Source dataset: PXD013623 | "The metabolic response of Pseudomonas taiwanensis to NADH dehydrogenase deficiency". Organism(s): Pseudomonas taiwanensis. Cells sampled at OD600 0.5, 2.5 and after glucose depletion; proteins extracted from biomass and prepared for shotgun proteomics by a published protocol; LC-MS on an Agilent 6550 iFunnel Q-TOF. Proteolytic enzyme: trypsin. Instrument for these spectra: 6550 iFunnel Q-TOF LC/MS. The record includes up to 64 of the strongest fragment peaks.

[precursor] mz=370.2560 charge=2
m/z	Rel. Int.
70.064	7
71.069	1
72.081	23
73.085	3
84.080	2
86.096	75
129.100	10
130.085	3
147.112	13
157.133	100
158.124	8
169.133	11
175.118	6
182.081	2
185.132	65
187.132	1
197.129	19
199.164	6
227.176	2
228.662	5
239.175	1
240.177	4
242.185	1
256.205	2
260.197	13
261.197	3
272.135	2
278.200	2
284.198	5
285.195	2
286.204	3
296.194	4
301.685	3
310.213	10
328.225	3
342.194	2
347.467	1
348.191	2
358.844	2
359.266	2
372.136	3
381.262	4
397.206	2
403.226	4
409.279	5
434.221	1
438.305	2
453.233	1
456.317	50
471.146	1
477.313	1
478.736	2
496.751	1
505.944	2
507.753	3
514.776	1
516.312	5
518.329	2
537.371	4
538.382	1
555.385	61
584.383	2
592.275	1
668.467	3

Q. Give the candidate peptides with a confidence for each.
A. AIVPVLK (probable); or ALVPVLK (outside chance)
The I/L forms fit the peaks equally well.

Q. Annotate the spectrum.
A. 157.133 is a2; 86.096 is immonium L/I; 555.385 is y5; 456.317 is y4; 72.081 is immonium V; 197.129 is int. VP; 260.197 is y2; 147.112 is y1; 169.133 is int. VP-CO; 129.100 is y1-H2O; 310.213 is int. IVP; 70.064 is immonium P; 284.198 is b3; 409.279 is int. IVPV; 228.662 is y4(2+); 130.085 is y1-NH3; 73.085 is immonium V iso1; 668.467 is y6; 278.200 is y5(2+); 84.080 is immonium K-NH3; 256.205 is a3; 359.266 is y3; 438.305 is y4-H2O; 242.185 is y2-H2O

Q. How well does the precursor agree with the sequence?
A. Using the theoretical m/z of 370.2575, one obtains an error of -3.9 ppm.

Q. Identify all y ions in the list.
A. y1, y2, y3, y4, y5 and y6.